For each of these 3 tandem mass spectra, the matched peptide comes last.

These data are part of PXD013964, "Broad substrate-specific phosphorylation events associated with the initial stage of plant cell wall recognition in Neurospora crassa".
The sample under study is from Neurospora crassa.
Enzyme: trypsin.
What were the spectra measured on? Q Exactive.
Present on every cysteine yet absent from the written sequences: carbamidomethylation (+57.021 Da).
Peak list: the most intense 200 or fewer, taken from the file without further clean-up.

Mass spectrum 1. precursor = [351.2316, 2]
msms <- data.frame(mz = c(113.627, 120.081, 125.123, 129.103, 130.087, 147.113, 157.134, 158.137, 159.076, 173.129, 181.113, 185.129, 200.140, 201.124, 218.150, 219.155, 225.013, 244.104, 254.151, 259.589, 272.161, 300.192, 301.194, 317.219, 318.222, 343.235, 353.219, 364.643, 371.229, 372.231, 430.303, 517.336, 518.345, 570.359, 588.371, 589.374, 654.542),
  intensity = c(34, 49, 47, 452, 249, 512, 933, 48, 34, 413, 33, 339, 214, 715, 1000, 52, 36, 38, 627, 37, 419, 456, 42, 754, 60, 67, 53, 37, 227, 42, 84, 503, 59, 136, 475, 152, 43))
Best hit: LASIVAK 0.99
Formula: C32H60N8O9
Order not fixed by the main ion series: none
Fragment annotation: 129.103 = y1-18 | 130.087 = y1-17 | 147.113 = y1 | 157.134 = a2 | 158.137 = a2 isotope | 159.076 = internal AS | 185.129 = b2 | 200.140 = y2-18 | 201.124 = y2-17 | 218.150 = y2 | 219.155 = y2 isotope | 254.151 = b3-18 | 272.161 = b3 | 300.192 = y3-17 | 301.194 = y3-17 isotope | 317.219 = y3 | 318.222 = y3 isotope | 371.229 = internal ASIV | 372.231 = internal ASIV isotope | 430.303 = y4 | 517.336 = y5 | 570.359 = y6-18 | 588.371 = y6 | 589.374 = y6 isotope

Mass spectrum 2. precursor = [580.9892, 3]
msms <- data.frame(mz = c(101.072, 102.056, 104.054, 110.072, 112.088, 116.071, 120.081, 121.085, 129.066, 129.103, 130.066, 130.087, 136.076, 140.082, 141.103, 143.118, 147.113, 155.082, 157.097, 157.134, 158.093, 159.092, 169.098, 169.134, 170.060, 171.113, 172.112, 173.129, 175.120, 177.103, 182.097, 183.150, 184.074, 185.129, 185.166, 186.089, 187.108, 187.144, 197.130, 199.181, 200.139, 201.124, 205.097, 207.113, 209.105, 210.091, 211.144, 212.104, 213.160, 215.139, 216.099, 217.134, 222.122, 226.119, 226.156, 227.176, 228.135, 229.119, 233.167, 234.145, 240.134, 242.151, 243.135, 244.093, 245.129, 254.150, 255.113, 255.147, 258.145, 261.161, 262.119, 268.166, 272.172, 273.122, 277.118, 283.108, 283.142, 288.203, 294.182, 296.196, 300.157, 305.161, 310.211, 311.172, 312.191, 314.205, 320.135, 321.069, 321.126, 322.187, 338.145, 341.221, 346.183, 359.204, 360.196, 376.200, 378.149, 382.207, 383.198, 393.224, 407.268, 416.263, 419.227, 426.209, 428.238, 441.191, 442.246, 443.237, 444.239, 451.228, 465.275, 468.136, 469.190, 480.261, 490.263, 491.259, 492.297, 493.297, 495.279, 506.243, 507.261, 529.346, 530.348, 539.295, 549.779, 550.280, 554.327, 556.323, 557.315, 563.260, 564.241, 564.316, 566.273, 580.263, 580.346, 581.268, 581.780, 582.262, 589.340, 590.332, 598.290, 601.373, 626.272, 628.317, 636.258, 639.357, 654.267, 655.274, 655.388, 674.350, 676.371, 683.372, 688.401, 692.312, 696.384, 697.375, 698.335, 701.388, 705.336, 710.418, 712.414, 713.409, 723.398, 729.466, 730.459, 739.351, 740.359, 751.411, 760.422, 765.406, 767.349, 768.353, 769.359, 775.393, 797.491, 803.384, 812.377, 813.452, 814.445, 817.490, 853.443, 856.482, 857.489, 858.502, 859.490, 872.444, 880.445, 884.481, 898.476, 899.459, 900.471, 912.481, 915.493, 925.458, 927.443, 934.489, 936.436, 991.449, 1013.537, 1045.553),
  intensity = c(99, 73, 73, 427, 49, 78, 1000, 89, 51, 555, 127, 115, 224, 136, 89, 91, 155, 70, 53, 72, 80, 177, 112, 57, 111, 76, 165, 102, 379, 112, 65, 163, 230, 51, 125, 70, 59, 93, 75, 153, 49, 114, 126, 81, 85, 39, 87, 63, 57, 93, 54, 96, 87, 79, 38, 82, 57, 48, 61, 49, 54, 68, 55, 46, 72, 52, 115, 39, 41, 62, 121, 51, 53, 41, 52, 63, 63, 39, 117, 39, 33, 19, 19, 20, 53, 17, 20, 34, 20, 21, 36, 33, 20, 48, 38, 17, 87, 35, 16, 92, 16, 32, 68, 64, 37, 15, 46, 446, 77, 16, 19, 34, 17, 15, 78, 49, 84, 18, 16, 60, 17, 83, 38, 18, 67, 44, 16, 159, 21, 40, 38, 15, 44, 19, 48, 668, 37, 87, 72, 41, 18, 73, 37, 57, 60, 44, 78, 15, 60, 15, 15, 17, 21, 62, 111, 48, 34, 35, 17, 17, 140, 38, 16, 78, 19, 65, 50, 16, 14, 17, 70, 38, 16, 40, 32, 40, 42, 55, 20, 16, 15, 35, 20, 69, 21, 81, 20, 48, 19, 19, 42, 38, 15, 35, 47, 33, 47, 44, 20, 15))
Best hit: GVPLTIFEATGVLPNGR 0.90
Formula: C79H129N21O23
Order not fixed by the main ion series: G1-V2, L4-F7, N15-G16
Fragment annotation: 102.056 = imm. E | 112.088 = imm. R-17 | 120.081 = imm. F | 121.085 = imm. F isotope | 129.103 = a2 | 157.097 = b2 | 158.093 = y1-17 | 175.120 = y1 | 222.122 = y4(2+) | 226.156 = a3 | 240.134 = internal TGV-18 | 254.150 = b3 | 258.145 = internal TGV | 294.182 = internal PLT-18 | 310.211 = internal VPL | 312.191 = internal PLT | 346.183 = y3 | 382.207 = internal LPNG | 426.209 = y4-17 | 443.237 = y4 | 444.239 = y4 isotope | 539.295 = y5-17 | 556.323 = y5 | 655.388 = y6 | 701.388 = internal PLTIFE | 710.418 = b7-18 | 712.414 = y7 | 813.452 = y8 | 884.481 = y9 | 1013.537 = y10

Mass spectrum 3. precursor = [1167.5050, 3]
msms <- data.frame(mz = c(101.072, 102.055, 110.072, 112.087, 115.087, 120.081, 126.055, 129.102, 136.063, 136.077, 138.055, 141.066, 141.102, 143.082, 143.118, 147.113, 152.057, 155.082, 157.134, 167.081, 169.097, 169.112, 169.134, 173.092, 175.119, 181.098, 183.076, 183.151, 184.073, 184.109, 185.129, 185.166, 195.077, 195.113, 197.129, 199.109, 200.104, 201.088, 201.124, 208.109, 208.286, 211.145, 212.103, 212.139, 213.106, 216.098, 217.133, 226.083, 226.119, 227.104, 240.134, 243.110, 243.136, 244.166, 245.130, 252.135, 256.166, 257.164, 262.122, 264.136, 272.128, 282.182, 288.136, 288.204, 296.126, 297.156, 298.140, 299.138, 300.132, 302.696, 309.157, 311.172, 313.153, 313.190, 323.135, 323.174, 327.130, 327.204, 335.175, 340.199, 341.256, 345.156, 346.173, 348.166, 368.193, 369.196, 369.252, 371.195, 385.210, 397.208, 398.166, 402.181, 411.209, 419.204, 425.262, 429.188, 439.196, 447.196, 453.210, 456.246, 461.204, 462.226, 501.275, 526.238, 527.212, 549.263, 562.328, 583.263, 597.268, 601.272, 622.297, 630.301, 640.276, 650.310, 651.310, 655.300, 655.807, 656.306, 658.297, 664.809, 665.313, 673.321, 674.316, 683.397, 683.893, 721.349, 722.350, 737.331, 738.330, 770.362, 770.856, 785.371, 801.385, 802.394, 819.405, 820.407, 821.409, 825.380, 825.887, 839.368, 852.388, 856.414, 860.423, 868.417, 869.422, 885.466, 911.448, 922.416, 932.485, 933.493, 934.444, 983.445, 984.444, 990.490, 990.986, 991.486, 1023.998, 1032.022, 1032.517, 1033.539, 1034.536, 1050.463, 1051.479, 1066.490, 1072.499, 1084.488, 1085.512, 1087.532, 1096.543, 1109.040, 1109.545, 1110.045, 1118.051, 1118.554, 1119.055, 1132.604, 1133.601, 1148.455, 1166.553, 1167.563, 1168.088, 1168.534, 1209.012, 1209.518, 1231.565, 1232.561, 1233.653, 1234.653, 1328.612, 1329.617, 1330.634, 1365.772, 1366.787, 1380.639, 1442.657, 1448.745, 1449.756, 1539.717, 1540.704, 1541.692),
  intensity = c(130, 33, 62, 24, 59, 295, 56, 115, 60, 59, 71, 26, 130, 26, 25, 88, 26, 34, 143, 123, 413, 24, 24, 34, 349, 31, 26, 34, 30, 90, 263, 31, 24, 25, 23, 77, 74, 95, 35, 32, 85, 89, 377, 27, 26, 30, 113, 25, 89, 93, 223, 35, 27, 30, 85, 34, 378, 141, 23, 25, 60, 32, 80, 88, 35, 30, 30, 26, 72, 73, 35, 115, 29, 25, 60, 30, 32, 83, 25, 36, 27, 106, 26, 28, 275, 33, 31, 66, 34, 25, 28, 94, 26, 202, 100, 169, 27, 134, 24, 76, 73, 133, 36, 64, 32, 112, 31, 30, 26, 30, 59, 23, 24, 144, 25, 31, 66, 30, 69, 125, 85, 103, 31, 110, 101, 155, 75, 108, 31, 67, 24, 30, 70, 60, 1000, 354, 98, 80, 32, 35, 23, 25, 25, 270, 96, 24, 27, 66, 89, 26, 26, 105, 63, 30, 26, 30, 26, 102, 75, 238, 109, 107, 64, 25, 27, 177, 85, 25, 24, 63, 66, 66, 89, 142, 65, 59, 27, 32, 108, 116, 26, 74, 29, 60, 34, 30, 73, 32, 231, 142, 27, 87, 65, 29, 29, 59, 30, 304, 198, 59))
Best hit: GGFGGAPGGPPS(+79.97)FDANQPAAQPNPFTDFATSGTER 0.90
Formula: C150H215N42O54P
Order not fixed by the main ion series: G1-F3, G4-A6, P7-G8, P10-Q21, G32-E34
Fragment annotation: 101.072 = imm. Q | 102.055 = imm. E | 112.087 = imm. R-17 | 120.081 = imm. F | 175.119 = y1 | 212.103 = internal PGG | 213.106 = internal PGG isotope | 226.119 = internal GAP | 240.134 = internal PAA | 252.135 = internal GPP | 262.122 = b3 | 297.156 = internal QPA | 309.157 = internal PNP | 368.193 = internal QPAA | 369.196 = internal QPAA isotope | 419.204 = a6 | 429.188 = b6-18 | 447.196 = b6 | 461.204 = internal PFTD | 462.226 = y4 | 526.238 = b7-18 | 549.263 = y5 | 583.263 = b8-18 | 601.272 = b8 | 630.301 = a9 | 650.310 = y6 | 651.310 = y6 isotope | 655.807 = y12-18(2+) | 656.306 = y12-18(2+) isotope | 658.297 = b9 | 664.809 = y12(2+) | 665.313 = y12(2+) isotope | 721.349 = y7 | 722.350 = y7 isotope | 737.331 = b10-18 | 738.330 = b10-18 isotope | 770.362 = y14(2+) | 825.380 = y15-18(2+) | 825.887 = y15-18(2+) isotope | 868.417 = y8 | 869.422 = y8 isotope | 983.445 = y9 | 984.444 = y9 isotope | 1066.490 = y10-18 | 1084.488 = y10 | 1148.455 = b13-18 | 1231.565 = y11 | 1232.561 = y11 isotope | 1328.612 = y12 | 1329.617 = y12 isotope | 1442.657 = y13 | 1539.717 = y14